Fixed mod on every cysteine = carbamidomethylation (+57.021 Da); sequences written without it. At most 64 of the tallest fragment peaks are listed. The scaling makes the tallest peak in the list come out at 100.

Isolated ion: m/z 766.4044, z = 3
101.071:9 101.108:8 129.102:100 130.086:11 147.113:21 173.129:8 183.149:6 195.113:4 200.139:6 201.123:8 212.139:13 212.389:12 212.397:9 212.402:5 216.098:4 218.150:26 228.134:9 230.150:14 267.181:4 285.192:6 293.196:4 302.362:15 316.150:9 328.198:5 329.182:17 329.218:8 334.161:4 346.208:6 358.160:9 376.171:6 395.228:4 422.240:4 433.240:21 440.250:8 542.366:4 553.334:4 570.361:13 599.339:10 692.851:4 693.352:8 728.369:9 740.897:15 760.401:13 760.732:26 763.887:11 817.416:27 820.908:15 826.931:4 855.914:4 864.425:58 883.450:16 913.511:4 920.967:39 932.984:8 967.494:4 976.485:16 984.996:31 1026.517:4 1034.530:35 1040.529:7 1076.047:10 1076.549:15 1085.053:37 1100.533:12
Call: KTVQLSNAAAGRPADNGNVSQAK (high, 99%)
Chemical formula: C94H161N33O34; Calculated mass: 2296.1884 Da; Precursor mass error: +1.3 ppm; Share of listed intensity explained: 84%; Cleavages seen: 16 of 22; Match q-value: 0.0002; Observed mass: 2296.191 Da
Interpreted peaks:
imm Q	101.071
a1	101.108
y1-H2O	129.102
y1-NH3	130.086
y1	147.113
y2-H2O	200.139
y2-NH3	201.123
b2-H2O	212.139
internal SQ	216.098
y2	218.150
internal VQ	228.134
b2	230.150
y3-H2O	328.198
y3-NH3	329.182
b3	329.218
y3	346.208
y4	433.240
b4-NH3	440.250
a5	542.366
b5-NH3	553.334
b5	570.361
b12++	599.339
y14++	692.851
y15++	728.369
b15++	740.897
parent-H2O+++	760.401
parent-NH3+++	760.732
y16++	763.887
y8	817.416
y17++	820.908
y18-NH3++	855.914
y18++	864.425
b18++	883.450
b9	913.511
y19++	920.967
b19++	932.984
b20-H2O++	967.494
y20++	984.996
y21++	1034.530
b21++	1040.529
b22++	1076.047
y22-NH3++	1076.549
y22++	1085.053
y11	1100.533

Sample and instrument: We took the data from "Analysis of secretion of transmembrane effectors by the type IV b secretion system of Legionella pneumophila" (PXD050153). Source organism: Legionella pneumophila. Digestion: trypsin. Fragment spectra were generated by HCD and measured on Q Exactive.